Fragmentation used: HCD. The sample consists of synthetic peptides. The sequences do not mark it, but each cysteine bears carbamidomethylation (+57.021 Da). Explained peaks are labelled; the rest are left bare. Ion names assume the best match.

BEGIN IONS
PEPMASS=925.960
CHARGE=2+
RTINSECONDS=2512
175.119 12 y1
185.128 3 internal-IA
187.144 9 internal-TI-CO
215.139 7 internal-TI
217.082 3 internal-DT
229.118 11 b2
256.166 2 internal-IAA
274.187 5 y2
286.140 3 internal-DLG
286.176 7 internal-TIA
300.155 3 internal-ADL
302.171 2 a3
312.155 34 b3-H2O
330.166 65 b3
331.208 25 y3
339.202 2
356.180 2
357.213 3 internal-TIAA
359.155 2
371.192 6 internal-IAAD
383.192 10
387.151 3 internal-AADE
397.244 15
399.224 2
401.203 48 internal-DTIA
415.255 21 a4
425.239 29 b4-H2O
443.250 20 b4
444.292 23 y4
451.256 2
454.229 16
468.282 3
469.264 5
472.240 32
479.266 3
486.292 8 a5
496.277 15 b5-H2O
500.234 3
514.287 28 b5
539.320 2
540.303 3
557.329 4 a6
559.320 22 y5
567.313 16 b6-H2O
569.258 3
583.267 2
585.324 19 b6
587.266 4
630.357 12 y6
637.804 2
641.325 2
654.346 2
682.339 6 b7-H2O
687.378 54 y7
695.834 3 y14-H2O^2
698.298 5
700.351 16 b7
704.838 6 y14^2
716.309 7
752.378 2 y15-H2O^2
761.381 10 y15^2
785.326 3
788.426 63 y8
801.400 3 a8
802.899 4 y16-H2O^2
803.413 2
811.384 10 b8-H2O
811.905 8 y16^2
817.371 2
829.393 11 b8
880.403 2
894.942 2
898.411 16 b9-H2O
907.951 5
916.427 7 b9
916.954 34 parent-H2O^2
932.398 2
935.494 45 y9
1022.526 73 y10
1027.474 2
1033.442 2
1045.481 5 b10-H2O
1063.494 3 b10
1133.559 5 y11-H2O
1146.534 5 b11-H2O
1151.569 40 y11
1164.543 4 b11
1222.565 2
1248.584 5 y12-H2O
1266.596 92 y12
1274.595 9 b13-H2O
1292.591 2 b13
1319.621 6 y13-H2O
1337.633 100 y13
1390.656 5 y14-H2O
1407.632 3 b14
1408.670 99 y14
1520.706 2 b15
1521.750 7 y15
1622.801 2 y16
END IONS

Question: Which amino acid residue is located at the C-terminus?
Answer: R (arginine).

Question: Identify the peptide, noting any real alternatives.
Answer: IDTIAADESFTGADLGVR (0.99)

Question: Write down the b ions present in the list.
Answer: b2, b3, b4, b5, b6, b7, b8, b9, b10, b11, b13, b14 and b15.

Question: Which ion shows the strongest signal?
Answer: Ion y13 is the peak at m/z 1337.633: the last 13 residues (ADESFTGADLGVR), charge 1+.

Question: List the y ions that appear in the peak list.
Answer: y1, y2, y3, y4, y5, y6, y7, y8, y9, y10, y11, y12, y13, y14, y15 and y16.